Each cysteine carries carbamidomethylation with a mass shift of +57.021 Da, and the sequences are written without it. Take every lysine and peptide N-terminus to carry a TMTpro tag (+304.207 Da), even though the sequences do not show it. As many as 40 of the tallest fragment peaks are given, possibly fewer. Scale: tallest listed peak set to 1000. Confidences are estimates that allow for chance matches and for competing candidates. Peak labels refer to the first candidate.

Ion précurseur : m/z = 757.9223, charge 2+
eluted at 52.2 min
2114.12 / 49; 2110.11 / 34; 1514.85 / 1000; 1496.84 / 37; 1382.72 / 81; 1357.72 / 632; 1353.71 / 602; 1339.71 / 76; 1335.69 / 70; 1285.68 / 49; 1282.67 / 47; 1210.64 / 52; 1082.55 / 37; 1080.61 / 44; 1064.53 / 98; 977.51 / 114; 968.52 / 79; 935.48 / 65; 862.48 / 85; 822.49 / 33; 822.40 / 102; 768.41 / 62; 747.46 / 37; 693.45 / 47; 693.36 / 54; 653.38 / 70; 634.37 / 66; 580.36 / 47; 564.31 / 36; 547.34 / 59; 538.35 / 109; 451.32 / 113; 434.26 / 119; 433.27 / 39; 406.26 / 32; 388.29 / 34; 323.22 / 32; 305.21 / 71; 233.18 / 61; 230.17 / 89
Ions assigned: 451.32: y1 +K, 580.36: y2 +E, 693.45: y3 +L, 822.49: y4 +E, 433.27: b2 +GA, 564.31: b3 +M, 693.36: b4 +E, 822.40: b5 +E, 935.48: b6 +L, 1064.53: b7 +E, 1514.85: prec, 305.21: tag ion
Hits:
1. GAMEELEK (confidence 90%)
Modified residues: only the fixed ones; Calculated monoisotopic mass: 1513.8307 Da; Precursor error: -0.4 ppm; Matched intensity: 37%; Bonds covered: 6 of 7; Precursor neutral mass: 1513.830 Da
Probably mixed in: EISIDDSK, 2+, precursor 757.93. Ions: 538.35: y2, 547.34: b2, 634.37: b3, 653.38: y3, 747.46: b4, 768.41: y4, 862.48: b5, 968.52: y6, 977.51: b6

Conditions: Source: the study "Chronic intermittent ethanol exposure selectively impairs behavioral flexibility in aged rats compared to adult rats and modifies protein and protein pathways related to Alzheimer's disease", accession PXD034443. The origin of the sample is Rattus norvegicus. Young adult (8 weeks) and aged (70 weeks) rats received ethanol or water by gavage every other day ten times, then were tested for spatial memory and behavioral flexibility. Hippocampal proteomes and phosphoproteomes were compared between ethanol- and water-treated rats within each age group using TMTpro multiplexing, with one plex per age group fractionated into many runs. Sample details: material: hippocampus; time: aged (70 weeks old at start); tmt mix: ethanol gavage and water gavage rats; fraction: 18. Proteins were proteolysed with trypsin. The instrument in this experiment was Q Exactive HF.